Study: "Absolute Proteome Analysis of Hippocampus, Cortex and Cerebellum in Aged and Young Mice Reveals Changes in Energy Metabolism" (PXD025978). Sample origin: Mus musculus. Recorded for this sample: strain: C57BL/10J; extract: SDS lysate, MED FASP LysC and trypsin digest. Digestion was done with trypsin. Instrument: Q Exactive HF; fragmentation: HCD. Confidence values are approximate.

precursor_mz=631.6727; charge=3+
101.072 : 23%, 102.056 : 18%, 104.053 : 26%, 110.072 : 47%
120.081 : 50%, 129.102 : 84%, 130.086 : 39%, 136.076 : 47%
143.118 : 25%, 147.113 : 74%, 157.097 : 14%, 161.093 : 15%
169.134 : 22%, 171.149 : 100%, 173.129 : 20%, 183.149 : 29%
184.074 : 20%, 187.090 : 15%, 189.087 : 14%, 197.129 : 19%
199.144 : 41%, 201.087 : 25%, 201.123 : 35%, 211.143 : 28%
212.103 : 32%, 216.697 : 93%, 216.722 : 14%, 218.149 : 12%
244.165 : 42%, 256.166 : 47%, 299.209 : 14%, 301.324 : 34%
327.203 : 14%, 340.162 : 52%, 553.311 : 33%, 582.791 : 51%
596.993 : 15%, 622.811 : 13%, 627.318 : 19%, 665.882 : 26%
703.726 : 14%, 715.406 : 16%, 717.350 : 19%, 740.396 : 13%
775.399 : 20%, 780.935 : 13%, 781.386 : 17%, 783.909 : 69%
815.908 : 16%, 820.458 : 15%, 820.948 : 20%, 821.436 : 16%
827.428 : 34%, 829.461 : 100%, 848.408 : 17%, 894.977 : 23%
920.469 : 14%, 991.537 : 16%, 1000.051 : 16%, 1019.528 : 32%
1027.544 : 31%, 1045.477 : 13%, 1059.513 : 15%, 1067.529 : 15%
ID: VVGAPGGQSLSLSLDDLHK 0.90
Modified residues: none
Calculated mass: 1892.0003 Da
Precursor neutral mass: 1891.996 Da
Specificity: one end was not made by the enzyme
Peak annotations: y1 (147.113), y5 (627.318), y6 (740.396), y7 (827.428), y9 (1027.544), y15(2+) (783.909), b2 (199.144), b3 (256.166), b4 (327.203), y1-H2O (129.102), y1-NH3 (130.086), y15-NH3(2+) (775.399), a2 (171.149), a4 (299.209), int(PGG) (212.103), int(PGGQ) (340.162), immonium Q (101.072), immonium H (110.072)